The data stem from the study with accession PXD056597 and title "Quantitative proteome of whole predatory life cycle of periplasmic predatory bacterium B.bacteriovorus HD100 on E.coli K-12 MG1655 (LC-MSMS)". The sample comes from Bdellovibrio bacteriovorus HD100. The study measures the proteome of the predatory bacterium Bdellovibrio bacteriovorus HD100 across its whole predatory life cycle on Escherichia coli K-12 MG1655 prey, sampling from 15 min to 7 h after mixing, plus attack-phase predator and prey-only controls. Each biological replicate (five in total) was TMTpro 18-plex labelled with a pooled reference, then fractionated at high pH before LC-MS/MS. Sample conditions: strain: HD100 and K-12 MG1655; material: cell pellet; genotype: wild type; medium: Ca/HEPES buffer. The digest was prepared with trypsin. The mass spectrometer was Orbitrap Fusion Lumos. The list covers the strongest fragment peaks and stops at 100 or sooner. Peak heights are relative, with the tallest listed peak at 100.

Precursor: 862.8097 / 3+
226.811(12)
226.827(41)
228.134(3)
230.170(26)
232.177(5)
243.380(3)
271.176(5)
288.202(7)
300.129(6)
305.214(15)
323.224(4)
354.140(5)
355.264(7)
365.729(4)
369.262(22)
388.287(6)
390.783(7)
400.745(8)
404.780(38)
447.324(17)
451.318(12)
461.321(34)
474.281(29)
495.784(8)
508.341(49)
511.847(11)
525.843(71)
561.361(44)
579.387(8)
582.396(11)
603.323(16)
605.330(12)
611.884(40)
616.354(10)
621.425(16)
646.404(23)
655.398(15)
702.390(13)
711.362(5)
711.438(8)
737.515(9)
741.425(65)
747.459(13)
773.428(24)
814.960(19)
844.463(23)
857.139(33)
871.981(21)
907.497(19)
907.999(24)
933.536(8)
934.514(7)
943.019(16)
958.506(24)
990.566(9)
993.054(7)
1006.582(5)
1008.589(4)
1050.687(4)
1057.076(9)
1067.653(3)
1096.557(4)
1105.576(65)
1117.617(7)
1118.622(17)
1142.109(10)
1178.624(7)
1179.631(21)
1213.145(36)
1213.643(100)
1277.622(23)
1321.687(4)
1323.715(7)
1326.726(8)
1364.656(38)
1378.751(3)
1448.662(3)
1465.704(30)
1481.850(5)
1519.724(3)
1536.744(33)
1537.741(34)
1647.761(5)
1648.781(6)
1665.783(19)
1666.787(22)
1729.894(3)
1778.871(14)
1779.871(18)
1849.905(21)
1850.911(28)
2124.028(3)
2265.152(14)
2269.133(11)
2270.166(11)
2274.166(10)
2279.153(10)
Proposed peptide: (tmtpro)-K(tmtpro)ALEATSGDFNAAVEWLR (confidence 99%)
Theoretical neutral mass: 2585.4099 Da; Precursor mass error: -1.0 ppm; Share of listed intensity explained: 59%; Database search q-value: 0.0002; Organism: Bdellovibrio bacteriovorus
Assignments:
* 525.84 = b4(2+)
* 741.43 = b9(2+)
* 1105.58 = y9
* 561.36 = b5(2+)
* 611.88 = b6(2+)
* 1364.66 = y12
* 404.78 = b2(2+)
* 461.32 = b3(2+)
* 1537.74 = y14 M+1
* 1536.74 = y14
* 857.14 = precursor-NH3(3+)
* 1465.70 = y13
* 474.28 = y3
* 1850.91 = y17 M+1
* 908.00 = b12(2+) M+1
* 773.43 = y6
* 958.51 = y8
* 1277.62 = y11
* 844.46 = y7
* 1666.79 = y15 M+1
* 369.26 = b1(2+)
* 871.98 = b11(2+)
* 1849.91 = y17
* 907.50 = b12(2+)
* 1665.78 = y15
* 814.96 = b10(2+)
* 1779.87 = y16 M+1
* 603.32 = y4
* 943.02 = b13(2+)
* 655.40 = b7(2+)
* 305.21 = whole tag
* 1778.87 = y16
* 702.39 = y5
* 737.52 = b1
* 1057.08 = b15(2+)
* 288.20 = y2
* 271.18 = y2-NH3
* 1481.85 = b9
* 1647.76 = y15-H2O
* 1050.69 = b4
* 1519.72 = y14-NH3
Further peaks fit a co-eluting peptide: (tmtpro)-DLLTANGQIFTVQGEAIGK(tmtpro)/3 at m/z 861.83, with y1 451.32, y2 508.34, y3 621.43, b3 646.40, b4 747.46, y7 1006.58, b8 1117.62